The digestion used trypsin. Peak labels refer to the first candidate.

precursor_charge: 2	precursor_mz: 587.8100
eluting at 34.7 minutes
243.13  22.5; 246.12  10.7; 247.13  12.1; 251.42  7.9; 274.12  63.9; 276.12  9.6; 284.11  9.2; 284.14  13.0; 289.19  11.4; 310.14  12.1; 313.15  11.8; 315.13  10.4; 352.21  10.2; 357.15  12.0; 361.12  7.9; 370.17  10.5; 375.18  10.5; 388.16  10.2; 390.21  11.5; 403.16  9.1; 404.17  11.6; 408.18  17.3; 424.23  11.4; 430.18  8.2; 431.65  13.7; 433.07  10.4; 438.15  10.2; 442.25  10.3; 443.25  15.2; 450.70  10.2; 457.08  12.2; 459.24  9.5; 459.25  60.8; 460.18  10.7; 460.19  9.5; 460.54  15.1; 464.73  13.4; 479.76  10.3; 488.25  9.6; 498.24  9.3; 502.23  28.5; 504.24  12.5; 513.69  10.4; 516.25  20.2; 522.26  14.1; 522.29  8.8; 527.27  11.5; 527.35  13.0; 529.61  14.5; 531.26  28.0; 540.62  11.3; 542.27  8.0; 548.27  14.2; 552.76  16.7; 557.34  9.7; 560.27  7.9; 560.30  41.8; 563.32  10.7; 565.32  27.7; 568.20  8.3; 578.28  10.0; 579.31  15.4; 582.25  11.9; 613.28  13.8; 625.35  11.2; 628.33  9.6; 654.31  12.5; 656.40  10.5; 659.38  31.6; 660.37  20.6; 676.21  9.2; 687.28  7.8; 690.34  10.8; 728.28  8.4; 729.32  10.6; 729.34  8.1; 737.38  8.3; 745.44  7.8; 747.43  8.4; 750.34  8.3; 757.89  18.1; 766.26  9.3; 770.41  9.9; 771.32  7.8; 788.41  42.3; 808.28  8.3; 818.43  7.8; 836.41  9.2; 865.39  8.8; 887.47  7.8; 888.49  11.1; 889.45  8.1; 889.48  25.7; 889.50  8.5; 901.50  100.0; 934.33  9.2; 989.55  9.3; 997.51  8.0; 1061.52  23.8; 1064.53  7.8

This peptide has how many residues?
Number of residues: 10.

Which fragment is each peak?
459.25 = y4; 560.30 = y5 +T; 659.38 = y6 +V; 788.41 = y7 +E; 901.50 = y8 +I; 1061.52 = y9 +C(cam); 531.26 = y9^2+; 274.12 = b2 +LC(cam); 516.25 = b4 +IE; 442.25 = y8-H2O^2+; 522.26 = y9-H2O^2+; 498.24 = b4-H2O; 246.12 = a2; 313.15 = internal-PQS; 403.16 = internal-C(cam)IE; 502.23 = internal-C(cam)IEV

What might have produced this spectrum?
#1 LC(cam)IEVTPQSK | 0.99

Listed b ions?
b2 and b4.

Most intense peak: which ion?
m/z 901.50 corresponds to y8, i.e. the last 8 residues (IEVTPQSK), charge 1+.